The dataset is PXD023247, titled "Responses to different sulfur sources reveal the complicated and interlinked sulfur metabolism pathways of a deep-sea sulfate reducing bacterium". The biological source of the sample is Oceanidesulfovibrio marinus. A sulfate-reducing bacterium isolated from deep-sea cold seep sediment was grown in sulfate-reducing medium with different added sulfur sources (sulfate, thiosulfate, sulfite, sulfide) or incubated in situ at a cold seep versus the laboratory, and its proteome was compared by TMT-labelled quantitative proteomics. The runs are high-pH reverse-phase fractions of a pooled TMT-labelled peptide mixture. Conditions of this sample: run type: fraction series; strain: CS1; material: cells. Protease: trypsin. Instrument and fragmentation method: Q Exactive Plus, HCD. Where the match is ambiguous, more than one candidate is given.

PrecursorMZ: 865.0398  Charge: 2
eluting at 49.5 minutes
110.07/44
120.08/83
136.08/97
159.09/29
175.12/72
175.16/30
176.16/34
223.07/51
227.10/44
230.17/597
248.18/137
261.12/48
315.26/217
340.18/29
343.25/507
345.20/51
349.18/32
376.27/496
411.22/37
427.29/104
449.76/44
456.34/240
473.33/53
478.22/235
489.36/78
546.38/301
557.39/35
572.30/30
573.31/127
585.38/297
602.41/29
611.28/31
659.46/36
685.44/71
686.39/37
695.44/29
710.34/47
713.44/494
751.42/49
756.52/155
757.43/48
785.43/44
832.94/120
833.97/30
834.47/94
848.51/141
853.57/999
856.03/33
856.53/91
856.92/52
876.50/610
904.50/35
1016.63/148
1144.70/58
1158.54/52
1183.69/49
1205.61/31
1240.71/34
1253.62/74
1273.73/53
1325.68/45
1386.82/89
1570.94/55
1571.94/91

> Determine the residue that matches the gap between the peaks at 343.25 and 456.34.
Gap 113.09: leucine or isoleucine (L/I), residue mass 113.08.

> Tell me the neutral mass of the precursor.
1728.065 Da; that is (m/z − 1.00728) times 2.

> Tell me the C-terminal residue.
K (lysine).

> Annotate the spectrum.
376.27  y1
489.36  y2
546.38  y3
659.46  y4
756.52  y5
853.57  y6
427.29  y6(2+)
1016.63  y7
1144.70  y8
1273.73  y9
1386.82  y10
343.25  b1
456.34  b2
585.38  b3
713.44  b4
876.50  b5
1183.69  b8
1240.71  b9
315.26  a1
557.39  a3
685.44  a4
848.51  a5
856.03  precursor-18(2+)
856.53  precursor-17(2+)
261.12  int(YP)
136.08  imm(Y)
230.17  intact tag

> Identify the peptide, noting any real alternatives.
[+229.1629]-ILEQYPPIGIK[+229.1629]
Probability: 0.99
Also possible: n/a

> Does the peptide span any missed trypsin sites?
The peptide contains none.

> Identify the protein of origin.
Cyclic nucleotide-binding domain-containing protein (DQK91_00390, A0A6P1ZPJ3), residues 118 to 128.

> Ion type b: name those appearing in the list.
b1, b2, b3, b4, b5, b8 and b9.

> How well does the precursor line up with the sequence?
The error is +3.4 ppm relative to the theoretical m/z of 865.0368.